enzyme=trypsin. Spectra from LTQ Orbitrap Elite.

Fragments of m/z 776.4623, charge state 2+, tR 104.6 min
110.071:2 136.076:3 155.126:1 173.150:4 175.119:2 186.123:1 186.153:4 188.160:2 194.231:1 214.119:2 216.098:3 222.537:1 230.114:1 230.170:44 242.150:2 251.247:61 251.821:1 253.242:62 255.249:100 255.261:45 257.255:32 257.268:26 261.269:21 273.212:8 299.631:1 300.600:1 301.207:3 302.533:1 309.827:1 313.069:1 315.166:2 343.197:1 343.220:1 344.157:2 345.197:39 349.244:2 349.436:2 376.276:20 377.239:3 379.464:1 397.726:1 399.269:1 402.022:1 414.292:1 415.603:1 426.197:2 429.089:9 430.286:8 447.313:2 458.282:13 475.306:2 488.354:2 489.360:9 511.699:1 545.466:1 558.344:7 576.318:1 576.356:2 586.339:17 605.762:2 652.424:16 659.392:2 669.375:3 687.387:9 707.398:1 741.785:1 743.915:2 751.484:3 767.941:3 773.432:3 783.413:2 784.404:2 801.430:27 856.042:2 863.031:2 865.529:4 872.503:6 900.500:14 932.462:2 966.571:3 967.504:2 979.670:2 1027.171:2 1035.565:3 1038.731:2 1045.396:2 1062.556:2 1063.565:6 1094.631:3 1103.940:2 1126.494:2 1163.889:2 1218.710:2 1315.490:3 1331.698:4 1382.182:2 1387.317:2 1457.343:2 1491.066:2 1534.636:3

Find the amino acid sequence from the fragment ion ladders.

Given a precursor m/z of 776.4623 and a charge of 2+, the neutral mass equals 1550.910 Da.

In the y series, reading runs from the C-terminus and begins at water plus a proton (19.018):
y1 376.276: +357.258 = K(+229.16)
y2 489.360: +113.084 = L/I
y3 652.424: +163.064 = Y
y5 865.529: +213.105 = a gap that may be G + R, or N + V (this step gives no order)
y7 1094.631: +229.102 = a gap that may be Q + T (this step gives no order)
The last y ion falls 457.29 short of MH+, which corresponds to a gap that may be D + L/I, or E + V, after taking off the terminal +229.16 (this step gives no order)

b series, reading in from the N-terminus, initial value a proton (1.007):
b1 345.197: +344.190 = D with the terminal +229.16
b2 458.282: +113.085 = L/I
b3 586.339: +128.057 = Q
b4 687.387: +101.048 = T
b5 801.430: +114.043 = N
b6 900.500: +99.070 = V
b7 1063.565: +163.065 = Y
Mass difference, last b ion to MH+ minus H2O: 470.34 = a gap that may be K(+229.16) + L/I (this step gives no order)

Match: [+229.1629]-DIQTNVYIK[+229.1629], calculated mass 1550.907 Da. The ladders do not distinguish L from I.

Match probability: 0.99
Peak labels:
  230.170 whole tag
  345.197 b1
  801.430 b5
  376.276 y1
  586.339 b3
  652.424 y3
  900.500 b6
  458.282 b2
  687.387 b4
  489.360 y2
  430.286 a2
  558.344 a3
  1063.565 b7
  872.503 a6
  865.529 y5
  767.941 precursor-17(2+)
  1035.565 a7
  136.076 immonium Y
  1094.631 y7
  773.432 a5
  669.375 b4-18
  315.166 internal-TNV
  659.392 a4
  784.404 b5-17
  344.157 internal-QTN
  783.413 b5-18
  343.197 internal-IQT